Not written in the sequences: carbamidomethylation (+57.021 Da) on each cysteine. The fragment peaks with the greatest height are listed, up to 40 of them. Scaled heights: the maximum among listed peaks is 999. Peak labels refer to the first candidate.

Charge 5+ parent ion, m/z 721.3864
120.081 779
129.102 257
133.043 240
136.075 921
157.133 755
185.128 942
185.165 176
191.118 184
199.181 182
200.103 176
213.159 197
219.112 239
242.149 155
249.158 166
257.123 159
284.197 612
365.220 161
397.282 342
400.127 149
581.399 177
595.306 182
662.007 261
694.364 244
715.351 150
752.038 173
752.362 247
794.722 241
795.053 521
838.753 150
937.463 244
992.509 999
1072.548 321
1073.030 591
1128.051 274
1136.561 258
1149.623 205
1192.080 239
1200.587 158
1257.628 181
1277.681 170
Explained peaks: y(3) at 365.220, y(5) at 595.306, y(6) at 694.364, y(8) at 937.463, y(10) at 1149.623, y(17)++ at 992.509, y(17)+++ at 662.007, y(18)++ at 1072.548, y(18)+++ at 715.351, y(19)++ at 1136.561, y(20)++ at 1200.587, b(2) at 185.128, b(3) at 284.197, b(4) at 397.282, b(6) at 581.399, y(1)-H2O at 129.102, y(19)-NH3++ at 1128.051, y(20)-NH3++ at 1192.080, a(2) at 157.133, internal LV-CO at 185.165, internal AF-CO at 191.118, internal AQ at 200.103, internal LV at 213.159, internal AF at 219.112, internal LQ at 242.149, internal QQ at 257.123, immonium F at 120.081, immonium C(cam) at 133.043, immonium Y at 136.075
Call: ALVLIAFAQYLQQCPFED[-18.0106]HVKLVNEVTEFAK (25%) / ALVLIAFAQYLQQCPFE[-18.0106]DHVKLVNEVTEFAK (15%)
Precursor neutral mass: 3601.896 Da

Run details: Sample species: Homo sapiens. Conditioned media (48 h supplement-free culture or L-PRF), 3 kDa ultrafiltration, BCA assay, 10 µg protein trypsin digested; 0.5 µg peptides on Ultimate 3000 nano-LC with Orbitrap Exploris 480, label-free quantitation. Enzyme used for proteolysis: trypsin. Fragmentation = HCD.